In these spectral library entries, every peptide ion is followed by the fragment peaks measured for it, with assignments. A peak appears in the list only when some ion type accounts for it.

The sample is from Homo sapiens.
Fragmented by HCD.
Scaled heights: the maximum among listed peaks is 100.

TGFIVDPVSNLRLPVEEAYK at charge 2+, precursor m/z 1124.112
120.081 40 F immonium
129.103 12 y1-H2O
130.087 6 y1-NH3
136.076 10 Y immonium
147.113 14 y1
306.145 86 b3
310.177 24 y2
328.187 6 IVD internal
381.214 16 y3
391.234 20 a4
419.229 34 b4
490.302 7 a5
510.257 11 y4
518.298 9 b5
633.325 18 b6
639.296 9 y5
807.947 100 y14++
835.420 14 y7
865.461 11 y15++
914.993 8 y16++
915.498 10 y16++ iso1
948.505 6 y8
971.536 8 y17++
1104.607 6 y9
1115.602 10 p-NH3++
1299.704 7 b12
1412.793 9 b13
1418.769 15 y12
1614.887 72 y14
1729.915 26 y15
1828.989 12 y16
Assignment confidence: confident, 99%